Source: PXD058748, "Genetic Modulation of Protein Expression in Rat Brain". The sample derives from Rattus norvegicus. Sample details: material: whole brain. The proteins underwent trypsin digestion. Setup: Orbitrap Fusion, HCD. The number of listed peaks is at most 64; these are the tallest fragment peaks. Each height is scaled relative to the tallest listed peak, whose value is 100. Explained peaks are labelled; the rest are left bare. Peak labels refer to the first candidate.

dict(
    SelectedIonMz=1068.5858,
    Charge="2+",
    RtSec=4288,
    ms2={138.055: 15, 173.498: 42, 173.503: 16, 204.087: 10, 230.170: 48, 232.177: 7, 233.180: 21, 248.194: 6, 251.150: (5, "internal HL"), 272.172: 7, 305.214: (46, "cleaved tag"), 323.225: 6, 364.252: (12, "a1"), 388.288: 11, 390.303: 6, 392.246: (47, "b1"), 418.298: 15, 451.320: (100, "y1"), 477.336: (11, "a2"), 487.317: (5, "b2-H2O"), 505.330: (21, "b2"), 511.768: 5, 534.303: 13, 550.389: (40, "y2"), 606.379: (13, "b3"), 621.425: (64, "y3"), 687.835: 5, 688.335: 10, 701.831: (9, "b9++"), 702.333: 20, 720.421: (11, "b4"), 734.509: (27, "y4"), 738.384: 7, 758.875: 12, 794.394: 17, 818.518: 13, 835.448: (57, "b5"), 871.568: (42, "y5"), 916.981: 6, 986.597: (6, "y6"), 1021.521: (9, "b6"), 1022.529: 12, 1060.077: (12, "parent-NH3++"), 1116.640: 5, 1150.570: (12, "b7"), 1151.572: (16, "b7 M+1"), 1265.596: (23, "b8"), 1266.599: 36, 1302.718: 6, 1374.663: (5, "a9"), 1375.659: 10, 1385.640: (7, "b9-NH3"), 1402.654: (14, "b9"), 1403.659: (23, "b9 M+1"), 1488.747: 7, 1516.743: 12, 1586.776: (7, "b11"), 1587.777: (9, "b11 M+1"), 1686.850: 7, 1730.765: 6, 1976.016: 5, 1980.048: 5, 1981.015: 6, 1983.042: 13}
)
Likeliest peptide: (+304.21)-SLTNDWEDHLAVK(+304.21)
Conf.: secure
Modifications: a TMTpro tag on the N-terminus and a TMTpro tag on K13; Theoretical neutral mass: 2135.1508 Da; Matched intensity: 59%; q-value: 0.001